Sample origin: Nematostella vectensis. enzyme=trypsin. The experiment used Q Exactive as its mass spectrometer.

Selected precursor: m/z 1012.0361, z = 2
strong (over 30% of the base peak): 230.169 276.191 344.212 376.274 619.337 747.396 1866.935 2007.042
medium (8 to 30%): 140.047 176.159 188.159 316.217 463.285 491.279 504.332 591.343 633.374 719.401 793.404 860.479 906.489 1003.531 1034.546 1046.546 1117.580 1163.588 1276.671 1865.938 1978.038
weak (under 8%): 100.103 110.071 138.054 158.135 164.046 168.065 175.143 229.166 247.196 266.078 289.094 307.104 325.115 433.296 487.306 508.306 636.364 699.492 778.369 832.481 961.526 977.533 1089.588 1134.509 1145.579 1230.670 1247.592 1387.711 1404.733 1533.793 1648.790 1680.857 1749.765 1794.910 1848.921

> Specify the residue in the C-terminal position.
K, that is, lysine.

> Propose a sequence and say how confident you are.
(tmt)-NFQQLEGAIC(cam)EQK(tmt), 0.99

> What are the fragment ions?
mz,ion
230.169,tag ion
316.217,a(1)+
344.212,b(1)+
376.274,y(1)+
463.285,a(2)+
487.306,y(2)-NH3+
491.279,b(2)+
504.332,y(2)+
591.343,a(3)+
619.337,b(3)+
633.374,y(3)+
719.401,a(4)+
747.396,b(4)+
793.404,y(4)+
832.481,a(5)+
860.479,b(5)+
906.489,y(5)+
977.533,y(6)+
1034.546,y(7)+
1046.546,b(7)+
1089.588,a(8)+
1117.580,b(8)+
1145.579,y(8)-H2O+
1163.588,y(8)+
1230.670,b(9)+
1276.671,y(9)+
1387.711,y(10)-NH3+
1404.733,y(10)+

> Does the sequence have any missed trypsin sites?
Zero missed sites.

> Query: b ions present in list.
b1, b2, b3, b4, b5, b7, b8 and b9.

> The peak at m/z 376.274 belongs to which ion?
The identity of the m/z 376.274 peak is y(1)+: the last residue (K), charge 1+.

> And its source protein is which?
Uncharacterized protein (NEMVEDRAFT_v1g221287, A7T2A4), residues 53 to 65.